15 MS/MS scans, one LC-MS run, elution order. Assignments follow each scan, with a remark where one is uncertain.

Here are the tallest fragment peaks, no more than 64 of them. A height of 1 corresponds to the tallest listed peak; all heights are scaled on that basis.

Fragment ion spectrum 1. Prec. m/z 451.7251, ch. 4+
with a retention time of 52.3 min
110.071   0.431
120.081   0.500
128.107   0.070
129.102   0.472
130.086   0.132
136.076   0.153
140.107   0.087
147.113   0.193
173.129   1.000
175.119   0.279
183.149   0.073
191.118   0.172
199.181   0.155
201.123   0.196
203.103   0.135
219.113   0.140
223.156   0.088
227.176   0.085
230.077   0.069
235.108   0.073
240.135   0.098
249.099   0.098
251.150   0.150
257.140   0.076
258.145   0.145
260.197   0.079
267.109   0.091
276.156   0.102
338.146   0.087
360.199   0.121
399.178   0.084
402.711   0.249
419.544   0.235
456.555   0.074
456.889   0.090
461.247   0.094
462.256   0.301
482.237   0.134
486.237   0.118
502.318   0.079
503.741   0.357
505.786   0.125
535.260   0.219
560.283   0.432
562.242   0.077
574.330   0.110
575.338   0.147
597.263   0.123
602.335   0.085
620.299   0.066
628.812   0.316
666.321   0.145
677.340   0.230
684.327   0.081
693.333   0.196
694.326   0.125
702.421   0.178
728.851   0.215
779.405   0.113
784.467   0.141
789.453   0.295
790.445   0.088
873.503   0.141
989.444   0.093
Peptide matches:
1) TVFAEHISDEC(cam)K(prop)RR | 0.85
Bond coverage: 8 of 13
Species: Homo sapiens
Peak labels:
110.07	imm(H)
120.08	imm(F)
173.13	a2
175.12	y1
191.12	int. FA-CO
201.12	b2
219.11	int. FA
223.16	int. HI-CO
249.10	int. EH-H2O
251.15	int. HI
267.11	int. EH
338.15	int. AEH
402.71	y5++
419.54	y9+++
486.24	y11+++
503.74	y7++
535.26	y12+++
560.28	y8++
620.30	y9-NH3++
628.81	y9++
684.33	y10-H2O++
693.33	y10++
728.85	y11++
989.44	y7-NH3

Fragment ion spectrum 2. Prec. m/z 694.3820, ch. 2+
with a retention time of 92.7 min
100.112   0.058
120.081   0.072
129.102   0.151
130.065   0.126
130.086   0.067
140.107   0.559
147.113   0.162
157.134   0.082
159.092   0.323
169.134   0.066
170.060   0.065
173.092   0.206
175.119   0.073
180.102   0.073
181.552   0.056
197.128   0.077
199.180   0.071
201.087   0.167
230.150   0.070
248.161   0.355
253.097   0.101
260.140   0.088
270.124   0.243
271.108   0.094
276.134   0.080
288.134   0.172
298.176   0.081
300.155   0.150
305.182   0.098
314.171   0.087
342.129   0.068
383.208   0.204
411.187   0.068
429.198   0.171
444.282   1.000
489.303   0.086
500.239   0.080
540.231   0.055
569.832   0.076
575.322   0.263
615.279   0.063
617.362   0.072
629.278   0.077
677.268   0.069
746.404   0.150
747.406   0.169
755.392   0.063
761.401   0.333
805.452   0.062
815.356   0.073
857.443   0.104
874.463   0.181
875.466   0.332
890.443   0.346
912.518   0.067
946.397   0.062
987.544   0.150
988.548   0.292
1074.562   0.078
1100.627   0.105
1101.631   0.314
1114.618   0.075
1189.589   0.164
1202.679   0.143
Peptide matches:
1) WTLLQEQK(prop)SAK | 0.90
Bond coverage: 8 of 10
Species: Homo sapiens
Peak labels:
129.10	y1-H2O
130.09	y1-NH3
147.11	y1
159.09	imm(W)
260.14	a2
270.12	b2-H2O
288.13	b2
305.18	y3
383.21	b3-H2O
489.30	y4
617.36	y5
746.40	y6
857.44	y7-NH3
874.46	y7
987.54	y8
1100.63	y9

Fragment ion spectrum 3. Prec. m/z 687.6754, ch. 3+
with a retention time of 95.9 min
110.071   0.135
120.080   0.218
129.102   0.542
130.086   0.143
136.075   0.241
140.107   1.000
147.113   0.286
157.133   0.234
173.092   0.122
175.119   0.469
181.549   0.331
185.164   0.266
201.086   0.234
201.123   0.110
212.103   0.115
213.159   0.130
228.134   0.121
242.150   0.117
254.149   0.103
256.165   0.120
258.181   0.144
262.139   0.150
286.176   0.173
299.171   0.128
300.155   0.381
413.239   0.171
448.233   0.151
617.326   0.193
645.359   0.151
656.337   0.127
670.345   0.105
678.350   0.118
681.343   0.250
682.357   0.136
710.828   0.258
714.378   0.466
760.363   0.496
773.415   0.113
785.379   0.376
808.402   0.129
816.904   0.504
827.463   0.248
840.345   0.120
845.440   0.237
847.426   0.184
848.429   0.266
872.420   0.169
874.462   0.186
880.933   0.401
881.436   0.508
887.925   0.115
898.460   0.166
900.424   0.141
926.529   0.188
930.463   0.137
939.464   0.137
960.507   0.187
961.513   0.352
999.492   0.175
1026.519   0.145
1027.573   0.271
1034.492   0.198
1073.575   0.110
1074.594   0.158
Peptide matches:
1) RDK(prop)EAELQC(cam)TQLDLER via the M+1 peak | 0.90
Bond coverage: 8 of 15
Species: Homo sapiens
Peak labels:
175.12	y1
645.36	y5
656.34	b5
681.34	parent-H2O+++
773.42	y6
785.38	b6
874.46	y7
881.44	b7-NH3
898.46	b7
1026.52	b8
1034.49	y8

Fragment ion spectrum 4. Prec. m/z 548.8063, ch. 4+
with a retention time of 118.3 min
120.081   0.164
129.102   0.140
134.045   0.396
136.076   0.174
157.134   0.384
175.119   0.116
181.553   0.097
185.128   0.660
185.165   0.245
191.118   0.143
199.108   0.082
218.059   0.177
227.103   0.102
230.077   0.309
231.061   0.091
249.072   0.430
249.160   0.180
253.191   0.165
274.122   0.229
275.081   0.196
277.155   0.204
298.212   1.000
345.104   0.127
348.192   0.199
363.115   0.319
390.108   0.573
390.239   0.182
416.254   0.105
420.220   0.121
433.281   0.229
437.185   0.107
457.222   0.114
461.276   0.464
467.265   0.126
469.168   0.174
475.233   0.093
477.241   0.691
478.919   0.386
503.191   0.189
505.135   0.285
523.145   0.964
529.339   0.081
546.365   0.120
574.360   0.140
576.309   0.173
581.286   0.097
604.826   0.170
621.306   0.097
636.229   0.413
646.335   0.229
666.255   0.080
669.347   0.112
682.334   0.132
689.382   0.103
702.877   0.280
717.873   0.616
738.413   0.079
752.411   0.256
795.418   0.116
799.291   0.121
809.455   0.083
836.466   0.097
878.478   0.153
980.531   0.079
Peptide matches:
1) DAK(prop)LDKAQIHDLVLVGGSTR | 0.25
2) DAKLDK(prop)AQIHDLVLVGGSTR | 0.10
Peak labels (first sequence):
175.12	y1
420.22	y4
477.24	y5
576.31	y6
581.29	b5-H2O
646.34	b11++
702.88	b12++
752.41	b13++
878.48	b16-NH3++

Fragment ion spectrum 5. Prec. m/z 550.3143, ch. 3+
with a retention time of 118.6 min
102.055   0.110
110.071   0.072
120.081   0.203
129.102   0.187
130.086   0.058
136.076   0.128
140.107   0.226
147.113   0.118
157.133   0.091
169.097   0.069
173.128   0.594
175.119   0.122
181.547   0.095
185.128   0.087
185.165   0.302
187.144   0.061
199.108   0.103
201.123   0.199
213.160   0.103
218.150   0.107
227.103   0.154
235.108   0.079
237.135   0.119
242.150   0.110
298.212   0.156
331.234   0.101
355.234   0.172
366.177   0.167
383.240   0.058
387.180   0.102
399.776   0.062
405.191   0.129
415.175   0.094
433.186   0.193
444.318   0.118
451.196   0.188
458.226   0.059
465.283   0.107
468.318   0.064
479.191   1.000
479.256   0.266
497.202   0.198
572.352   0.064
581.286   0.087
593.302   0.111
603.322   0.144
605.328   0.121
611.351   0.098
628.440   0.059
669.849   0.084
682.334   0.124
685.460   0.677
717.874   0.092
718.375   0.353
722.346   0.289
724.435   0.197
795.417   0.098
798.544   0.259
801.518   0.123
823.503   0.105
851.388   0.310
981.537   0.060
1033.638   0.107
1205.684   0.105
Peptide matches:
1) VHELNEEIGK(prop)LLAK | 0.90
Bond coverage: 12 of 13
Peak labels:
102.06	imm(E)
110.07	imm(H)
129.10	y1-H2O
130.09	y1-NH3
147.11	y1
201.12	y2-NH3
218.15	y2
237.14	b2
298.21	int. LLA
331.23	y3
355.23	int. IGK(prop)
366.18	b3
399.78	y7++
444.32	y4
468.32	int. IGK(prop)L
479.26	b4
593.30	b5
628.44	y5
685.46	y6
722.35	b6
798.54	y7
851.39	b7

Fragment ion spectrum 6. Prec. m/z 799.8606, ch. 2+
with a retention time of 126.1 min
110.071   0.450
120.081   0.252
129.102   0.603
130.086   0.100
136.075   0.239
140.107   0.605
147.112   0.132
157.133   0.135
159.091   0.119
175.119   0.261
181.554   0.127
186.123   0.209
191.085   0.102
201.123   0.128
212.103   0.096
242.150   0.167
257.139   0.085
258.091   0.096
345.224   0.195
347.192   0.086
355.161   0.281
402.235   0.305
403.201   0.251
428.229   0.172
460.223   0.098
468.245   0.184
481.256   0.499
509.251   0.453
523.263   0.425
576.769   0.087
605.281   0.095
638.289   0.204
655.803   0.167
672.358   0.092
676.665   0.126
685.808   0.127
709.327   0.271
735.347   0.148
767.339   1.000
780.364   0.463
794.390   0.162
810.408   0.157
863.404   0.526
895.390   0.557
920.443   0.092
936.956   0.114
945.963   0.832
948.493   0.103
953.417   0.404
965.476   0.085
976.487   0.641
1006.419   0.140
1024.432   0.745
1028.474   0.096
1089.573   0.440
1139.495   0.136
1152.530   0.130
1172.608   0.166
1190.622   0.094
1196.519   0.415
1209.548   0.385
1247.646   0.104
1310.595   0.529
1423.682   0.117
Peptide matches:
1) SMK(prop)GWWPC(cam)YAEK | 0.90
Bond coverage: 6 of 11
Species: Homo sapiens
Peak labels:
129.10	y1-H2O
130.09	y1-NH3
136.08	imm(Y)
147.11	y1
159.09	imm(W)
191.09	a2
347.19	y3
403.20	b3
460.22	b4
767.34	y6
953.42	y7
1139.50	y8
1196.52	y9

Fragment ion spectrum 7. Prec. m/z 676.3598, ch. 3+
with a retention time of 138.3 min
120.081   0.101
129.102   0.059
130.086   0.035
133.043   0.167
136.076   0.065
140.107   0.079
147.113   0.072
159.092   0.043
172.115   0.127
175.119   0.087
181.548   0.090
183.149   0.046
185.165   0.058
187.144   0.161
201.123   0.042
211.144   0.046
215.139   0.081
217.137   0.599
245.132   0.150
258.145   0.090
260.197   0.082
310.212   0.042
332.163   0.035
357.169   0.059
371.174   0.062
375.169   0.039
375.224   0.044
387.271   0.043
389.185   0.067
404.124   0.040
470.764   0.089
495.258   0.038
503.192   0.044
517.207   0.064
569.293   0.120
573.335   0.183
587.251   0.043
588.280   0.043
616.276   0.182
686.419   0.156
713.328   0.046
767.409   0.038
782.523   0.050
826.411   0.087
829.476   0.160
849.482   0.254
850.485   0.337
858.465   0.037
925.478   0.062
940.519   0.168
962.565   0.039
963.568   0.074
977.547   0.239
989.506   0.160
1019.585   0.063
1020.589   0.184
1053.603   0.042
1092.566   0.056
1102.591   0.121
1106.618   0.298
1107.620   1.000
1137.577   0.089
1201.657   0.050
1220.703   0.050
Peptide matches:
1) VC(cam)ENIPIVLC(cam)GNK(prop)VDIK | 0.90
Bond coverage: 10 of 16
Species: Homo sapiens
Peak labels:
129.10	y1-H2O
130.09	y1-NH3
133.04	imm(C(cam))
147.11	y1
260.20	y2
375.22	y3
495.26	y8++
503.19	b4
588.28	a5
616.28	b5
713.33	b6
826.41	b7
829.48	y7
925.48	b8
989.51	y8
1102.59	y9
1201.66	y10

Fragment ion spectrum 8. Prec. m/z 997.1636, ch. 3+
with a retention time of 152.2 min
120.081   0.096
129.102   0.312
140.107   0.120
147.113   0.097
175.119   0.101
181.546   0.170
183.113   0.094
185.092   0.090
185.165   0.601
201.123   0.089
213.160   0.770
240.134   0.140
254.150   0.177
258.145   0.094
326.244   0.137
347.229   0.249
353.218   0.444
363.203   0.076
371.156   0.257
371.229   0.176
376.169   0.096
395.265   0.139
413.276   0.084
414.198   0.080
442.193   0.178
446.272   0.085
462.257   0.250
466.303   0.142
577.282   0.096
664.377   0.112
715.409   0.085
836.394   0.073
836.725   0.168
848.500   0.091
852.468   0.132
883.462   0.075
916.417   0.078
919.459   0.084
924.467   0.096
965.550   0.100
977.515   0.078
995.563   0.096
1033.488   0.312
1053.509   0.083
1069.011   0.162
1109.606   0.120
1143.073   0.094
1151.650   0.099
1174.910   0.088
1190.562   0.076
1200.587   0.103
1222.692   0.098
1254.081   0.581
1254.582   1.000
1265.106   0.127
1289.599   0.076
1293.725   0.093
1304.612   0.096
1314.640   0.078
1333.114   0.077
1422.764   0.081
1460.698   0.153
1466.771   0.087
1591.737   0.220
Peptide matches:
1) FSKVEDMAELTC(cam)LNEASVLHNLK(prop)ER | 0.35
Peak labels:
120.08	imm(F)
175.12	y1
363.20	b3
715.41	y5
852.47	y6
965.55	y7
1151.65	y9
1222.69	y10

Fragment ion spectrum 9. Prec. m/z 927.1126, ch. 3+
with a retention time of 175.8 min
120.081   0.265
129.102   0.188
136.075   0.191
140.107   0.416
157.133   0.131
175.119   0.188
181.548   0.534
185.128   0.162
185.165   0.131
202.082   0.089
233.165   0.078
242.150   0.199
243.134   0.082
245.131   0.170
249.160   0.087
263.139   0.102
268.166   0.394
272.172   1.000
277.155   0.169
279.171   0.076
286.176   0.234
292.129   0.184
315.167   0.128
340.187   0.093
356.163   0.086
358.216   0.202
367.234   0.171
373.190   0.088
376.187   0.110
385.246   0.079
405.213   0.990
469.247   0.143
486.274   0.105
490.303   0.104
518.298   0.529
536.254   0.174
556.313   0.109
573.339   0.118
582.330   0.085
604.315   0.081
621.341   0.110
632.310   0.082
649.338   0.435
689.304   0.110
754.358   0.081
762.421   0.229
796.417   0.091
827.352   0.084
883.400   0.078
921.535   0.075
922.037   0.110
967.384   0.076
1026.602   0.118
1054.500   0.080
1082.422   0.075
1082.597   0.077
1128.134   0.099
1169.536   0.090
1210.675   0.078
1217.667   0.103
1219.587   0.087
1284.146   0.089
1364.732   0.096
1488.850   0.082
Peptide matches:
1) ALTVPELTQQVFDAK(prop)NMM(ox)AAC(cam)DPR via the M+1 peak | 0.20
2) ALTVPELTQQVFDAK(prop)NM(ox)MAAC(cam)DPR via the M+1 peak | 0.15
Peak labels (first sequence):
120.08	imm(F)
157.13	a2
175.12	y1
185.13	b2
268.17	b3-H2O
272.17	y2
286.18	b3
340.19	int. PEL
367.23	b4-H2O
385.25	b4
689.30	y6
967.38	y8

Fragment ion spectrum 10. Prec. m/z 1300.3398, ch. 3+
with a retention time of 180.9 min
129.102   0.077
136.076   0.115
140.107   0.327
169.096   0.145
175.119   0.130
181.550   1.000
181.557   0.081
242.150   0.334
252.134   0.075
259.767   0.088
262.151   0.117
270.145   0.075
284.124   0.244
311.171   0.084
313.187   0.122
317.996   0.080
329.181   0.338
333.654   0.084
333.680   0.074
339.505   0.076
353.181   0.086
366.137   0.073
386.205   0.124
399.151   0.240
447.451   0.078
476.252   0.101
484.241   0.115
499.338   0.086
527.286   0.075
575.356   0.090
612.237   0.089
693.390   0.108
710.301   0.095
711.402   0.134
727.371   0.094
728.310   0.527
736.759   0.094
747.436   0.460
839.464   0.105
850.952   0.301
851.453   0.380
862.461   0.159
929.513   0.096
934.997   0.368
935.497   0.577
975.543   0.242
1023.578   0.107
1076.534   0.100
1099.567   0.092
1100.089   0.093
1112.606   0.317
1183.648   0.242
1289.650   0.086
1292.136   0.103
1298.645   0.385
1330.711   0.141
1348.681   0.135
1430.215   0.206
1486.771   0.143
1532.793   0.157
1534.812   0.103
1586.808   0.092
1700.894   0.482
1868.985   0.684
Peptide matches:
1) K(prop)GSITSVQAIYVPADDLTDPAPATTFAHLDATTVLSR | 0.35
Peak labels:
136.08	imm(Y)
169.10	int. PA
175.12	y1
242.15	b2
252.13	int. PAT-H2O
262.15	y2
270.15	int. PAT
284.12	int. PAD
311.17	b3-H2O
313.19	int. QAI
329.18	b3
386.21	int. SVQA
399.15	int. PADD
476.25	int. QAIY
575.36	y5
711.40	b7-H2O
747.44	y7
839.46	b8-H2O
850.95	y16++
851.45	y16++ M+1
862.46	y8
935.00	y18++
935.50	y18++ M+1
975.54	y9
1023.58	b10-H2O
1099.57	y21++
1112.61	y10
1183.65	y11
1289.65	y25-H2O++
1298.65	y25++
1330.71	y12
1532.79	y14
1586.81	y15-NH3
1700.89	y16
1868.99	y18

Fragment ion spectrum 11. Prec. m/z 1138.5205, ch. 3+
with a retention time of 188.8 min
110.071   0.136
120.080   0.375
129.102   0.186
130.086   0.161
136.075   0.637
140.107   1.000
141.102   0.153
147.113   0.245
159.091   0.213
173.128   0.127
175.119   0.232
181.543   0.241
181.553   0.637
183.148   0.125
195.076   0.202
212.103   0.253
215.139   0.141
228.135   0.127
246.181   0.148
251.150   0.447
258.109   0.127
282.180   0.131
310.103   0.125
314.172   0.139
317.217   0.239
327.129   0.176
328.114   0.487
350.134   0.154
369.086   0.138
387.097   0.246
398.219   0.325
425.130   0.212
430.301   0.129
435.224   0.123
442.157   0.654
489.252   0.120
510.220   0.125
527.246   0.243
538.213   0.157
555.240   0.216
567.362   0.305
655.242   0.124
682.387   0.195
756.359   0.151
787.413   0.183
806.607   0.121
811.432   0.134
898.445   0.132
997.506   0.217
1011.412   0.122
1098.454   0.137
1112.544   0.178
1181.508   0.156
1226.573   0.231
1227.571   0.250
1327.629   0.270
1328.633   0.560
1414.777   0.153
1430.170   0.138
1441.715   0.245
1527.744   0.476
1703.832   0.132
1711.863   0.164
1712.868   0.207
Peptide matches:
1) NPDDITQEEYGEFYK(prop)SLTNDWEDHLAVK via the M+1 peak | 0.90
Bond coverage: 17 of 27
Species: Homo sapiens
Peak labels:
110.07	imm(H)
120.08	imm(F)
129.10	y1-H2O
130.09	y1-NH3
136.08	imm(Y)
147.11	y1
159.09	imm(W)
195.08	b2-NH3
212.10	b2
215.14	int. IT
246.18	y2
251.15	int. HL
258.11	int. QE
310.10	b3-NH3
317.22	y3
327.13	b3
328.11	int. PDD
350.13	int. EYG
425.13	b4-NH3
430.30	y4
435.22	int. YK(prop)S
442.16	b4
527.25	a5
538.21	b5-NH3
555.24	b5
567.36	y5
682.39	y6
811.43	y7
997.51	y8
1112.54	y9
1226.57	y10
1227.57	y10 M+1
1327.63	y11
1328.63	y11 M+1
1527.74	y13
1711.86	y14
1712.87	y14 M+1

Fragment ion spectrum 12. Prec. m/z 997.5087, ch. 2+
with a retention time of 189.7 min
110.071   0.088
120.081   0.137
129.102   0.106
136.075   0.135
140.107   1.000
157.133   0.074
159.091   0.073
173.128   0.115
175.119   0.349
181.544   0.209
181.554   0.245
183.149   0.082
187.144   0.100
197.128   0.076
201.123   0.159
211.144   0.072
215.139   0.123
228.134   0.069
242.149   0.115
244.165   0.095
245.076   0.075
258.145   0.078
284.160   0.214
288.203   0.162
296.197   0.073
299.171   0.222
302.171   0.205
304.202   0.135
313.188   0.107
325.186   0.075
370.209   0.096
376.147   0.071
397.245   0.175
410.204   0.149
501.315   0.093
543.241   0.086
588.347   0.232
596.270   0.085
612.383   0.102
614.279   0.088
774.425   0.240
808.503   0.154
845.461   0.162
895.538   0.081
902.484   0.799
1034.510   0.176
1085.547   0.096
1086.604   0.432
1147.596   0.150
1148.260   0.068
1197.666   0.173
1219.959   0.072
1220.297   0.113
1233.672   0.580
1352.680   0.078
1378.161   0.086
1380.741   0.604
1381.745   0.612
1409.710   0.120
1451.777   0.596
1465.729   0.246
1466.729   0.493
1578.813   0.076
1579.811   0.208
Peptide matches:
1) DEGGK(prop)AFFK(prop)GAWSNVLR | 0.90
Bond coverage: 12 of 16
Peak labels:
120.08	imm(F)
159.09	imm(W)
175.12	y1
245.08	b2
288.20	y2
299.17	int. GGK(prop)
313.19	int. GK(prop)A
370.21	int. GGK(prop)A
501.32	y4
543.24	b5
588.35	y5
596.27	b6-H2O
614.28	b6
774.43	y6
845.46	y7
902.48	y8
1086.60	y9
1233.67	y10
1380.74	y11
1381.75	y11 M+1
1451.78	y12

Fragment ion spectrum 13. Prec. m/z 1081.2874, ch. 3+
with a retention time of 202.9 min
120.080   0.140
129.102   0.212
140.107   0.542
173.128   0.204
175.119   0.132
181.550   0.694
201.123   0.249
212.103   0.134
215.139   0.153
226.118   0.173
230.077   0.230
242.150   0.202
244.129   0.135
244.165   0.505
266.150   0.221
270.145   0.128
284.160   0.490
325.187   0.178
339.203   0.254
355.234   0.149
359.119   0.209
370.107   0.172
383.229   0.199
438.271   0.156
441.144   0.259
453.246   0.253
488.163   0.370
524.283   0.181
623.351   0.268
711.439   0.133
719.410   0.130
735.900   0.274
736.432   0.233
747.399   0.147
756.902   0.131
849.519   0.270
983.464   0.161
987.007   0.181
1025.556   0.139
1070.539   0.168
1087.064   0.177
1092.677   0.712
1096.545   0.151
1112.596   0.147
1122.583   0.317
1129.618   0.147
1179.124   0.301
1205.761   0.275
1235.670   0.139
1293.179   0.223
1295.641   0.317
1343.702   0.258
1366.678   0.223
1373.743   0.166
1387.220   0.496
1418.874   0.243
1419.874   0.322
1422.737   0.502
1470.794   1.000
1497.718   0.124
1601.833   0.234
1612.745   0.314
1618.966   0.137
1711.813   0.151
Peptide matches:
1) NDEELNK(cam)LLGKVTIAQGGVLPNIQAVLLPK | 0.20
2) NDEELNKLLGK(cam)VTIAQGGVLPNIQAVLLPK | 0.15
Peak labels (first sequence):
129.10	y1-H2O
230.08	b2
244.17	y2
359.12	b3
488.16	b4
747.40	b13-H2O++
1092.68	y10
1205.76	y11
1418.87	y14
1419.87	y14 M+1

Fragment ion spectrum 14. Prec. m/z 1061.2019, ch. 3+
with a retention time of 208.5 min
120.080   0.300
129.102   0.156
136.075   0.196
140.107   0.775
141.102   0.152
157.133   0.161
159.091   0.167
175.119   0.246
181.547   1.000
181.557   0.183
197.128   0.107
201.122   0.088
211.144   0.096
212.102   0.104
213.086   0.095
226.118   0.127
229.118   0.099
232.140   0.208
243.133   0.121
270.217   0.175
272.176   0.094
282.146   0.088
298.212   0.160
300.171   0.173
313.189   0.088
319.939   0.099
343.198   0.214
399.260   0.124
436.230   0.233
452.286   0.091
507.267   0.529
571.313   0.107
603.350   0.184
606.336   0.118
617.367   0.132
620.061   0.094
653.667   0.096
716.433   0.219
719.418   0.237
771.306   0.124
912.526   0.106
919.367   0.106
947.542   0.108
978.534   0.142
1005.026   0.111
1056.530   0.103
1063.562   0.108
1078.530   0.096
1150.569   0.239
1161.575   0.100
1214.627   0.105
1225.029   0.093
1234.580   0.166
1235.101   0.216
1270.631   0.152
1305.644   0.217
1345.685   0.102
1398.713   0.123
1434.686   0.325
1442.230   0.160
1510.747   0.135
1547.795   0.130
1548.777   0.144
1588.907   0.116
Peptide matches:
1) K(prop)ITAFVPNDGC(cam)LNFIEENDEVLVAGFGR via the M+1 peak | 0.35
Peak labels:
120.08	imm(F)
157.13	a1
175.12	y1
232.14	y2
270.22	a2
298.21	b2
399.26	b3
436.23	y4
452.29	b4-H2O
507.27	y5
606.34	y6
617.37	b5
716.43	b6
719.42	y7
1305.64	y12
1434.69	y13

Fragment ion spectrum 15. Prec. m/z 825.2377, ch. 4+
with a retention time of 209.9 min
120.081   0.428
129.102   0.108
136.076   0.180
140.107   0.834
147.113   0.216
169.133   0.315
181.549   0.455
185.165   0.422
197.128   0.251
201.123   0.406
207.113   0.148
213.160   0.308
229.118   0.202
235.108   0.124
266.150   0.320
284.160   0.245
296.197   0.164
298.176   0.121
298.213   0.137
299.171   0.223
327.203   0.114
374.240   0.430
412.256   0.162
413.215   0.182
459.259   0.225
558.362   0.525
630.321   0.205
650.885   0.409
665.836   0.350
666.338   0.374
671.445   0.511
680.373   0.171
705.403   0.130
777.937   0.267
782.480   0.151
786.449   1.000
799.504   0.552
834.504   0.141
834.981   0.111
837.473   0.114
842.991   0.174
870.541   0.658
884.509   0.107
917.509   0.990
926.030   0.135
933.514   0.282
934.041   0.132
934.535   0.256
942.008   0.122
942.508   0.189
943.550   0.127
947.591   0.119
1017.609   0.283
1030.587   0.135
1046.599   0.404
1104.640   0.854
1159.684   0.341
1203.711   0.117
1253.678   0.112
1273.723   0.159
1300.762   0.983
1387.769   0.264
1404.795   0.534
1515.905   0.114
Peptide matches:
1) LVNLQHLDLLNNK(prop)LVTLPVSFAQLK(prop)NLK | 0.90
Bond coverage: 20 of 27
Species: Homo sapiens
Peak labels:
120.08	imm(F)
129.10	y1-H2O
147.11	y1
169.13	int. PV-CO
185.17	a2
197.13	int. PV
201.12	int. VT
207.11	int. SF-CO
213.16	b2
229.12	int. LD
235.11	int. SF
266.15	int. PVS-H2O
284.16	int. PVS
298.21	int. K(prop)L
299.17	int. NK(prop)
327.20	b3
374.24	y3
412.26	int. NK(prop)L
413.22	int. NNK(prop)
558.36	y4
630.32	int. PVSFAQ
650.89	y11++
671.45	y5
705.40	b6
777.94	b13-NH3++
782.48	y6-NH3
786.45	b13++
799.50	y6
842.99	b14++
870.54	y7
933.51	b8
934.04	b16-H2O++
934.54	b16-NH3++
1017.61	y8
1046.60	b9
1104.64	y9
1159.68	b10
1203.71	y10
1273.72	b11
1300.76	y11
1387.77	b12

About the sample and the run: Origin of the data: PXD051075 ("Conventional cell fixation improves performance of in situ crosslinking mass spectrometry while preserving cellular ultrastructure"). Species in the dataset: Escherichia coli and Homo sapiens. Experimental condition: strain: A549; material: cells; treatment: 4% formaldehyde fixation; dose: 1 mM labeling reagent; time: 30 min labeling; medium: Ham's F-12K with 10% FBS. Proteolysis was carried out with trypsin. Spectra were acquired by HCD fragmentation; the instrument was Orbitrap Eclipse.